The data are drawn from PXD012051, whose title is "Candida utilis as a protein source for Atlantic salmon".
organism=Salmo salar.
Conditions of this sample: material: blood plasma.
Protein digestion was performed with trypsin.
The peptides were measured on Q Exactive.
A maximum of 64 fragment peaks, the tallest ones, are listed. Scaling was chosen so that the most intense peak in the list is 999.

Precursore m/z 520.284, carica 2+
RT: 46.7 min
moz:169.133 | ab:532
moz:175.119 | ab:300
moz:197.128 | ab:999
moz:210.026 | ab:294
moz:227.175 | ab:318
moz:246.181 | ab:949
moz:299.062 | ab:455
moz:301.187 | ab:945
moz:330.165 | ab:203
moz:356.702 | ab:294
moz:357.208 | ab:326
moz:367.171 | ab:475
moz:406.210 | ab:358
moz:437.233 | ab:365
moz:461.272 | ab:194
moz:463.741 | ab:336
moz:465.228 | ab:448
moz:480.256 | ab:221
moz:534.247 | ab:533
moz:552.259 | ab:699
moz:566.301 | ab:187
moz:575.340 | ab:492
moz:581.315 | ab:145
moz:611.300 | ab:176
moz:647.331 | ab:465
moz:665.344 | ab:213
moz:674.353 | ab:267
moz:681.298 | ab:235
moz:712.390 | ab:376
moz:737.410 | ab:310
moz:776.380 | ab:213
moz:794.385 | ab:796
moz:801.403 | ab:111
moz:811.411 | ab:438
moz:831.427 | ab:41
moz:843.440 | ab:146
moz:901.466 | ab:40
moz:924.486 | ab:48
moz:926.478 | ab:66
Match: no peptide assigned
Precursor neutral mass: 1038.553 Da